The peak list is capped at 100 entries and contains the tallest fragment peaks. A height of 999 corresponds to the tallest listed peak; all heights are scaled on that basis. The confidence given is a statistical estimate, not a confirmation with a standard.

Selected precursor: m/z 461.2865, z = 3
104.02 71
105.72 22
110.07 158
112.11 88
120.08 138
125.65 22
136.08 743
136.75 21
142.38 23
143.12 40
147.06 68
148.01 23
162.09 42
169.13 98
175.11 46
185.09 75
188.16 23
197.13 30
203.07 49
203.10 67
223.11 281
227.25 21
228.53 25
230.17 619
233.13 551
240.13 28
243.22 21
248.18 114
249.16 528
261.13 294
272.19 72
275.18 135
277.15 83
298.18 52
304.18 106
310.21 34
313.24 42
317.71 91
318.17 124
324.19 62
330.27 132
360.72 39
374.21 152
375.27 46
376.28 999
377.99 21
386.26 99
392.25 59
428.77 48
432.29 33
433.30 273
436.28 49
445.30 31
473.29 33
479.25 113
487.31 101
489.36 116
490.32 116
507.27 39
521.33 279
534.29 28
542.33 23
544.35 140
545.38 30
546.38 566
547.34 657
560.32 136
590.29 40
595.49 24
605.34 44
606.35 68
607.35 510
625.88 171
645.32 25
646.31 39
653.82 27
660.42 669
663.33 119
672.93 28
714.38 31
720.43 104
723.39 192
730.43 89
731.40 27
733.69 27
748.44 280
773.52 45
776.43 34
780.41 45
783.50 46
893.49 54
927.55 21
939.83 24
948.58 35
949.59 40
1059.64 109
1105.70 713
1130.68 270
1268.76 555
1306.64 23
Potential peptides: {"IYK[+229.1629]SDGIK[+229.1629]": "98%"}
PTMs: a TMT 6/10/11-plex tag on K3 and a TMT 6/10/11-plex tag on K8
Theoretical neutral mass: 1380.8382 Da
Error: -0.4 ppm
Share of listed intensity explained: 43%
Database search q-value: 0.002
Protein: ADP/ATP translocase 2 (Slc25a5, P51881)
Residues: 164-171
Interpreted peaks:
376.28  y1
136.08  Imm-Y
1105.70  y6
230.17  intact tag
546.38  y3
1268.76  y7
249.16  a2
748.44  y5
723.39  YK[+229.1629]SD internal
625.88  y7-H2O^2+
544.35  y6-H2O^2+
560.32  K[+229.1629]SD internal
489.36  y2
317.71  b3^2+
730.43  y5-H2O
277.15  b2

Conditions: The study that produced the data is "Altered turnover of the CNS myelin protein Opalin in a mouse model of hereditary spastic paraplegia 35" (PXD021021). The biological material was derived from Mus musculus. Experimental condition: material: brain myelin; mixed conditions: wild type and FA2H knockout at 6, 13 and 17 months. The proteins underwent trypsin digestion. The peptides were measured on LTQ Orbitrap Velos. Charge deconvolution was applied to those fragments whose charge was readable.